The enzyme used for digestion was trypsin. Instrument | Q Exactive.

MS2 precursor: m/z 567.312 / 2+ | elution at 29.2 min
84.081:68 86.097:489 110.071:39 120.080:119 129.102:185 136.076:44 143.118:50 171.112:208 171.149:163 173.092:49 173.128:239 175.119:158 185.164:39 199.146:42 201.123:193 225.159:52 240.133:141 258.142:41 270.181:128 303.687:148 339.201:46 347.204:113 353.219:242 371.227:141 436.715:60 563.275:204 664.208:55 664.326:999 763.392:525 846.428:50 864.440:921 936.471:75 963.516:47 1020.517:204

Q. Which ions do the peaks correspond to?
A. 175.119 is y1 +R, 347.204 is y3 +AT, 563.275 is y5 +TD, 664.326 is y6 +T, 763.392 is y7 +V, 864.440 is y8 +T, 963.516 is y9 +V, 1020.517 is y10 +G, 171.112 is b2 +LG, 270.181 is b3 +V, 371.227 is b4 +T, 846.428 is y8-H2O, 353.219 is b4-H2O, 143.118 is a2, 173.092 is int. AT, 173.128 is int. VT-CO, 201.123 is int. VT, 240.133 is int. GVT-H2O, 258.142 is int. GVT, 86.097 is immonium L/I

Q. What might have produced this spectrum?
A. LGVTVTTDATR
Probability: 99%

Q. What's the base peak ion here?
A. m/z 664.326 is identified as y6, representing the last 6 residues (TTDATR), charge 1+.

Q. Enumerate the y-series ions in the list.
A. y1, y3, y5, y6, y7, y8, y9 and y10.